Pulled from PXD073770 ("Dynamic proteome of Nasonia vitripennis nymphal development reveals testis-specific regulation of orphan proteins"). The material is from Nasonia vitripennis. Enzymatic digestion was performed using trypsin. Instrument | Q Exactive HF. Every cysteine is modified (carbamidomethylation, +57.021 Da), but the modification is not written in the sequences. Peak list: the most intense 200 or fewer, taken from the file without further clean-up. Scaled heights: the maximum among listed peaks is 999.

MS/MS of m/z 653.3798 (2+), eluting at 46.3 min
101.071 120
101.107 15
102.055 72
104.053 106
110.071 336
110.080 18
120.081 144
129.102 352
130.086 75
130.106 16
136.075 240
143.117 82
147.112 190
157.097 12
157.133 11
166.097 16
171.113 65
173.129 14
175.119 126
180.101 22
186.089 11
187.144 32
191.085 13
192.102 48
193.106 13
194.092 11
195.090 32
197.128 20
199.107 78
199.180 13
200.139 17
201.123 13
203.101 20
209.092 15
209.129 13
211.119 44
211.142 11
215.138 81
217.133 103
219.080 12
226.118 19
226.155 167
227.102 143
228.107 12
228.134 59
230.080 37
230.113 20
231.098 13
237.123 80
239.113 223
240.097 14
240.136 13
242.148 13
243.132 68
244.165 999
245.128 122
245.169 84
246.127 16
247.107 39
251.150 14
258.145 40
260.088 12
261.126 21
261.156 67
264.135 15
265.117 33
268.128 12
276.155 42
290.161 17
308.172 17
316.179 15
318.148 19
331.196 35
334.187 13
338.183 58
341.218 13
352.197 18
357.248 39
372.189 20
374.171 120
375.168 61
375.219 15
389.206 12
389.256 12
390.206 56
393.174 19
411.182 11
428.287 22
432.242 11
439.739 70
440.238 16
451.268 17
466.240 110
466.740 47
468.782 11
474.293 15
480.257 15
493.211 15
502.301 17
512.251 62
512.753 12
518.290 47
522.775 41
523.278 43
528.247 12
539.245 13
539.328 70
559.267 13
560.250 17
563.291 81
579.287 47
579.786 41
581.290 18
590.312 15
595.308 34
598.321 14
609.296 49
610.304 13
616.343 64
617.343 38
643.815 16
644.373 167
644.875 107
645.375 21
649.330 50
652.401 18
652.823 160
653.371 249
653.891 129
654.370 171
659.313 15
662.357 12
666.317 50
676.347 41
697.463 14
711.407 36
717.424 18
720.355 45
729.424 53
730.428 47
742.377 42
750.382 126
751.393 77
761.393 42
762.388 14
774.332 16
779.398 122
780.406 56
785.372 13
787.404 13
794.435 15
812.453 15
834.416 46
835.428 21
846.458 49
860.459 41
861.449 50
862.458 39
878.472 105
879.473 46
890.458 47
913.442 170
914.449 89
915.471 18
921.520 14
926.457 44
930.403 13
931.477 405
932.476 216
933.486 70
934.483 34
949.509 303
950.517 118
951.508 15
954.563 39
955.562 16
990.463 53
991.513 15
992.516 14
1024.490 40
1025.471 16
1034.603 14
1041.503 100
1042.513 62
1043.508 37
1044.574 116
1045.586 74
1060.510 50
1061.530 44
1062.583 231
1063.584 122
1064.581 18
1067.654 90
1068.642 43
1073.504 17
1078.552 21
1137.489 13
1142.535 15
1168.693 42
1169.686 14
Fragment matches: 101.071 (imm Q); 101.107 (imm K); 102.055 (imm E); 110.071 (imm H); 129.102 (y1-H2O); 130.086 (y1-NH3); 130.106 (y1-H2O iso1); 147.112 (y1); 187.144 (TI-CO internal); 197.128 (TI-H2O internal); 211.119 (a2); 211.142 (IP internal); 215.138 (TI internal); 226.155 (y2-H2O); 239.113 (b2); 242.148 (IQ internal); 244.165 (y2); 245.169 (y2 iso1); 334.187 (b3-H2O); 341.218 (GLVA internal); 352.197 (b3); 357.248 (y3); 390.206 (b7^2); 428.287 (y4); 439.739 (b8^2); 440.238 (b8^2 iso1); 468.782 (y9-H2O^2); 480.257 (b4); 609.296 (b5); 610.304 (b5 iso1); 644.373 (precursor-H2O^2); 644.875 (precursor-H2O^2 iso1); 645.375 (precursor-H2O^2 iso2); 666.317 (b6); 697.463 (y7); 761.393 (b7-H2O); 779.398 (b7); 780.406 (b7 iso1); 860.459 (b8-H2O); 861.449 (b8-NH3); 862.458 (b8-NH3 iso1); 878.472 (b8); 879.473 (b8 iso1); 921.520 (a9); 949.509 (b9); 950.517 (b9 iso1); 954.563 (y9); 955.562 (y9 iso1); 1034.603 (a10); 1044.574 (b10-H2O); 1045.586 (b10-H2O iso1); 1062.583 (b10); 1063.584 (b10 iso1); 1064.581 (b10 iso2); 1067.654 (y10); 1168.693 (y11); 1169.686 (y11 iso1)
Candidate peptides:
1. HTIQEGLVAIPK [99%]
Modifications: none
Elemental formula: C59H100N16O17
Calculated mass: 1304.7452 Da
Share of listed intensity explained: 44%
Cleavages seen: 11 of 11
From protein: NADP-dependent oxidoreductase domain-containing protein (A0A7M7G3Z9)
Taxon: Nasonia vitripennis
Precursor neutral mass: 1304.745 Da
Probable co-eluting peptide: GLM[Oxidation]TM[Oxidation]FYTSPK/2 at m/z 654.30, with 171.113 (b2); 318.148 (b3); 331.196 (y3); 432.242 (y4); 595.308 (y5); 742.377 (y6); 990.463 (y8); 1137.489 (y9)